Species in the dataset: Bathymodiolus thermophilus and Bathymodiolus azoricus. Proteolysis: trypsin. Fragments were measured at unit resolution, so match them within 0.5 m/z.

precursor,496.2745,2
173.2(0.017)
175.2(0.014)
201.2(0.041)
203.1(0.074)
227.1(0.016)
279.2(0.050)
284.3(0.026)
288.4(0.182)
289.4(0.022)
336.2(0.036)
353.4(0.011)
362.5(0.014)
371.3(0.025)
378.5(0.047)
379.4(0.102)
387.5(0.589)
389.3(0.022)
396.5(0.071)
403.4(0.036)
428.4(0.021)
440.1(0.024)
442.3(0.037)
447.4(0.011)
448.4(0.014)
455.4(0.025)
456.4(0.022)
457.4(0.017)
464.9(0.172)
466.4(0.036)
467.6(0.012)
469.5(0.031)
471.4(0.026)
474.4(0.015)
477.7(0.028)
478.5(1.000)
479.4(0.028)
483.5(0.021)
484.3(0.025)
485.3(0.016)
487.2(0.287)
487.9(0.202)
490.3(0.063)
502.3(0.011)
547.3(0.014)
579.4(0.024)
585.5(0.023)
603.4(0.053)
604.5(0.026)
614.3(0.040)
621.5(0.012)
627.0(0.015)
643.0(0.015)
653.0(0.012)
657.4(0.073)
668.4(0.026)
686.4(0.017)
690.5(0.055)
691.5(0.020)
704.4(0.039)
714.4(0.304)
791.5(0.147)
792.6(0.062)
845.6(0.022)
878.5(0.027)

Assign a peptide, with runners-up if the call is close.
LSTSLSDLR (99%)

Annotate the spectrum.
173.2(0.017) none
175.2(0.014) y1
201.2(0.041) b2
203.1(0.074) none
227.1(0.016) none
279.2(0.050) none
284.3(0.026) b3-18
288.4(0.182) y2
289.4(0.022) none
336.2(0.036) none
353.4(0.011) none
362.5(0.014) none
371.3(0.025) b4-18
378.5(0.047) none
379.4(0.102) none
387.5(0.589) y7-18^2
389.3(0.022) b4
396.5(0.071) none
403.4(0.036) y3
428.4(0.021) none
440.1(0.024) none
442.3(0.037) none
447.4(0.011) none
448.4(0.014) none
455.4(0.025) none
456.4(0.022) none
457.4(0.017) none
464.9(0.172) none
466.4(0.036) none
467.6(0.012) none
469.5(0.031) none
471.4(0.026) none
474.4(0.015) none
477.7(0.028) none
478.5(1.000) none
479.4(0.028) none
483.5(0.021) none
484.3(0.025) b5-18
485.3(0.016) none
487.2(0.287) prec-18^2
487.9(0.202) none
490.3(0.063) y4
502.3(0.011) b5
547.3(0.014) none
579.4(0.024) none
585.5(0.023) y5-18
603.4(0.053) y5
604.5(0.026) y5+i
614.3(0.040) none
621.5(0.012) none
627.0(0.015) none
643.0(0.015) none
653.0(0.012) none
657.4(0.073) none
668.4(0.026) none
686.4(0.017) none
690.5(0.055) y6
691.5(0.020) y6+i
704.4(0.039) b7
714.4(0.304) none
791.5(0.147) y7
792.6(0.062) y7+i
845.6(0.022) none
878.5(0.027) y8